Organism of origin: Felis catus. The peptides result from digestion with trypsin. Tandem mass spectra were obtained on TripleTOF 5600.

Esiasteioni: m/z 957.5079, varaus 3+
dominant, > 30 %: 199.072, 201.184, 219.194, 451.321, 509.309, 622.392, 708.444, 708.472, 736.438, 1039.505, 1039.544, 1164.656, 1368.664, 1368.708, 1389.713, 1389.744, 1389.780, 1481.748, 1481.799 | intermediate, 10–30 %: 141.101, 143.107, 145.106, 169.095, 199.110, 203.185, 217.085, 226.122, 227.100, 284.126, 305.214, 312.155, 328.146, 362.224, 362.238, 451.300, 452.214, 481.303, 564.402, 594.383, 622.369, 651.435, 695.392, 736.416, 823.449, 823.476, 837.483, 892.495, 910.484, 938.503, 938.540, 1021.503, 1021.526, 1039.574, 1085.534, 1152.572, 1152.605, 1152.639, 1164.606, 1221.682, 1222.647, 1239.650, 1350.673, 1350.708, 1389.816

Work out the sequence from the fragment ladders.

At charge 3+, a precursor m/z of 957.5079 gives a neutral mass of 2869.502 Da.

y ladder, read from the C-terminal end, beginning with water plus a proton (19.018):
y1 451.321: +432.303 = K(+304.21)
y2 564.402: +113.081 = L/I
y3 651.435: +87.033 = S
y4 708.444: +57.009 = G
y5 837.483: +129.039 = E
y6 938.540: +101.057 = T
y? 1389.744: +451.204 = a stretch of undetermined residues
Mass difference, last y ion to MH+: 1480.77 = a stretch of undetermined residues

b ladder as read from the N-terminus, with a proton (1.007) as the base:
b1 362.238: +361.231 = G with the terminal +304.21
b2 509.309: +147.071 = F
b3 622.392: +113.083 = L/I
b4 736.438: +114.046 = N
b6 910.484: +174.046 = a gap consistent with S + S
b7 1039.544: +129.060 = E
b9 1239.650: +200.106 = a gap that could be L/I + S, or T + V
b10 1368.708: +129.058 = E
b11 1481.799: +113.091 = L/I

That gives (itraq8)-GFLN[174.046 Da]E[200.106 Da]EL[451.204 Da]TEGSLK(itraq8); these steps do not settle the rest. Each L may be isoleucine.

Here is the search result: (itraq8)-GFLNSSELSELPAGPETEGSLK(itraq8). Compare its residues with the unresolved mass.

SS accounts for the 174.046 gap (calc. 174.064).
LS accounts for the 200.106 gap (calc. 200.116).
PAGPE accounts for the 451.204 gap (calc. 451.207).
Whole peptide: calculated 2869.517 Da, measured 2869.502.

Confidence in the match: confident
Interpreted peaks: int(SE-H2O) at 199.072 | int(SE) at 217.085 | int(PAG) at 226.122 | int(GPE) at 284.126 | tag ion at 305.214 | b1 at 362.238 | y1 at 451.321 | int(PAGPE) at 452.214 | a2 at 481.303 | b2 at 509.309 | y2 at 564.402 | a3 at 594.383 | b3 at 622.392 | y3 at 651.435 | y11++ at 695.392 | y4 at 708.444 | b4 at 736.438 | b5 at 823.449 | y5 at 837.483 | b6-H2O at 892.495 | b6 at 910.484 | y6 at 938.540 | b7-H2O at 1021.526 | b7 at 1039.544 | b8 at 1152.605 | y8 at 1164.656 | y9 at 1221.682 | b9-NH3 at 1222.647 | b9 at 1239.650 | b10-H2O at 1350.673 | b10 at 1368.708 | y11 at 1389.744 | b11 at 1481.799